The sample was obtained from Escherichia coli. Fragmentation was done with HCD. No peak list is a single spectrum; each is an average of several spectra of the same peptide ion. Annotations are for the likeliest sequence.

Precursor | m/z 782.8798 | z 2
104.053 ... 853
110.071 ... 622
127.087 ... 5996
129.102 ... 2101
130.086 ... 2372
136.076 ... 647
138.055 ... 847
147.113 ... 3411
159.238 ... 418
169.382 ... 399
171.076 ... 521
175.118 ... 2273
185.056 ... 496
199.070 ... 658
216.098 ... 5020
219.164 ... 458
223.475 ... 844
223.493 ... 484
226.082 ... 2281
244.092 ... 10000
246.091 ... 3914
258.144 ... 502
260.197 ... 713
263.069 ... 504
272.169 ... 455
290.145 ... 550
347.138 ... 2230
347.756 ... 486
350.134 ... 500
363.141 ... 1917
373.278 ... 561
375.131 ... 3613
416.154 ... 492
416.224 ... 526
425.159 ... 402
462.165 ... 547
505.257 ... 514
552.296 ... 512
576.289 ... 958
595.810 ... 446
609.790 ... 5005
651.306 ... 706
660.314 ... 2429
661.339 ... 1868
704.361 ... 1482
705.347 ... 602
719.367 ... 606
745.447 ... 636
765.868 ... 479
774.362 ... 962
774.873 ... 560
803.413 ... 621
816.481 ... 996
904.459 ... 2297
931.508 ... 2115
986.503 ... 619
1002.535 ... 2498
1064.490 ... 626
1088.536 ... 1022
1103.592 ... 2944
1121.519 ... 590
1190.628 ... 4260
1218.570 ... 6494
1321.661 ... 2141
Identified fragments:
ion	m/z
Imm-M	104.05
y1-H2O	129.10
y1-NH3	130.09
y1	147.11
a2	216.10
b2-H2O	226.08
b2	244.09
int KE	258.14
y2	260.20
a3	347.14
y3	373.28
b3	375.13
b4	462.17
y10(2+)	552.30
y11(2+)	595.81
y12(2+)	661.34
y6	745.45
prec-NH3(2+)	774.36
prec-NH3(2+) 13C	774.87
y7	816.48
y8	931.51
y9	1002.54
y10	1103.59
y11	1190.63
y12	1321.66
Candidate: NEMSTADAKEDLIK [0.99]
Chemical formula: C64H109N17O26S
Theoretical neutral mass: 1563.7450 Da
Species: Escherichia coli
Order not fixed by the main ion series: N1-E2, K9-D11